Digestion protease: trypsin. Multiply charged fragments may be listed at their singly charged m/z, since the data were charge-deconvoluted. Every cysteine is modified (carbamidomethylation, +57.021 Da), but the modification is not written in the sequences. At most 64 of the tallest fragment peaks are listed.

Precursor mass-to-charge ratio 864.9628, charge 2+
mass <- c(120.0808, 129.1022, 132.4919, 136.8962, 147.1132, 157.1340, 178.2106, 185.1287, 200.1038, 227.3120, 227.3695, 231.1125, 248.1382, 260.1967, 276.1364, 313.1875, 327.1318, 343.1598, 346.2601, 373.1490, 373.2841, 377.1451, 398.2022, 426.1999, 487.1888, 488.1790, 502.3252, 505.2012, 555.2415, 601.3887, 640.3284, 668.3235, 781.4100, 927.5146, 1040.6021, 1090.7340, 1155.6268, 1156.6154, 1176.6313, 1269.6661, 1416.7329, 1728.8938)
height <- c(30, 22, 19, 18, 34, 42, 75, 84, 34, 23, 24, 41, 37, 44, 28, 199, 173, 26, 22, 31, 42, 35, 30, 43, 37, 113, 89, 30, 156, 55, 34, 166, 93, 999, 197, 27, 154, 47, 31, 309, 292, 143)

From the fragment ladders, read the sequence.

The neutral mass calculated from the precursor m/z 864.9628 and charge 2+ is 1727.911 Da.

y series, read from the C-terminus, beginning at water plus a proton (19.018):
y1 147.1132: +128.0954 = K
y2 260.1967: +113.0835 = L/I
y3 373.2841: +113.0874 = L/I
y4 502.3252: +129.0411 = E
y5 601.3887: +99.0635 = V
y? 927.5146: +326.1259 = possibly Y + Y
y? 1040.6021: +113.0875 = L/I
y? 1155.6268: +115.0247 = D
y? 1269.6661: +114.0393 = N
y? 1416.7329: +147.0668 = F
Final y -> MH+: 312.19 = possibly R + R

b series, N-terminal end first, starting from the mass of a proton (1.007):
b2 185.1287: +184.1214 = a gap that could be A + L/I
b3 313.1875: +128.0588 = Q

Together the steps give {184.1214}QFNDL{326.1259}VELLK, with each open stretch written as its mass. Each L may be isoleucine.

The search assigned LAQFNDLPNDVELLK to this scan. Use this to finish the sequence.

LA weighs 184.121, for the gap of 184.1214.
PND weighs 326.123, for the gap of 326.1259.
Total: 1727.909 Da calculated, 1727.911 Da from the precursor.

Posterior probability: 99%
Annotated peaks:
- immonium F, 120.0808
- y1-H2O, 129.1022
- y1, 147.1132
- a2, 157.1340
- b2, 185.1287
- int. AQ, 200.1038
- int. QF-CO, 248.1382
- y2, 260.1967
- int. QF, 276.1364
- b3, 313.1875
- int. PND, 327.1318
- int. NDL, 343.1598
- y3, 373.2841
- int. FND, 377.1451
- int. PNDV, 426.1999
- y4, 502.3252
- int. QFND, 505.2012
- int. PNDVE, 555.2415
- y5, 601.3887
- int. PNDVEL, 668.3235
- y8, 927.5146
- y9, 1040.6021
- y10, 1155.6268
- y11, 1269.6661
- y12, 1416.7329